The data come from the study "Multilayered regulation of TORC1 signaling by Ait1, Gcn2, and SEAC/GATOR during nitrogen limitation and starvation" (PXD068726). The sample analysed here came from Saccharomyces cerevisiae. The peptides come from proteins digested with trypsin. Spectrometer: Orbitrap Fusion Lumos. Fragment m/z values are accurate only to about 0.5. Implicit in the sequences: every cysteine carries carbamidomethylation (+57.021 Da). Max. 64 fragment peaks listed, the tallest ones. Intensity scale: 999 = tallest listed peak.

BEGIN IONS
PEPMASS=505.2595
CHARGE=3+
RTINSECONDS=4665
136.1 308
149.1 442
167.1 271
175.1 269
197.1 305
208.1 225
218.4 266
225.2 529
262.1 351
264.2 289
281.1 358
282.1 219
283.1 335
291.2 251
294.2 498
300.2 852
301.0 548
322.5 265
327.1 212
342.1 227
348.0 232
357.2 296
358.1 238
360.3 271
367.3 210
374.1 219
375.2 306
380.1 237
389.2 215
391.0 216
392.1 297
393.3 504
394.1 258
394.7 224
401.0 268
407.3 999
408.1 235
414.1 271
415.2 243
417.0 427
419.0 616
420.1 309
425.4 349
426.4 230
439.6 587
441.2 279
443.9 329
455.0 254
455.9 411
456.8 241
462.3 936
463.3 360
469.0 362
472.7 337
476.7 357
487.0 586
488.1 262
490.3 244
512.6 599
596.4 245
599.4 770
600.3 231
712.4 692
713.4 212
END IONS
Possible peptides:
  SHS(ph)VPTILHSSLR | highly likely
Chemical formula: C62H105N20O22P | Calculated mass: 1512.7450 Da | Explained intensity: 30% | Cleavages seen: 8 of 12 | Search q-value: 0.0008 | From protein: Protein SOK1 (SOK1, P40317) | Protein positions: 243-255 | Taxon: Saccharomyces cerevisiae | Precursor neutral mass: 1512.757 Da | Order not shown by the fragments: S1-H2, P5-I7, S11-L12
Assignments:
ion	m/z
y(4)	462.3
y(5)	599.4
y(6)	712.4
y(9)^2+	512.6
b(2)	225.2
b(3)-H3PO4	294.2
y(4) M+1	463.3
parent-H3PO4^3+	472.7
y(3)	375.2
b(3)	392.1
y(3)-H2O or y(6)^2+	357.2
y(1)	175.1
b(5)-H3PO4	490.3
y(5) M+1	600.3
b(3)-H2O	374.1
y(6) M+1	713.4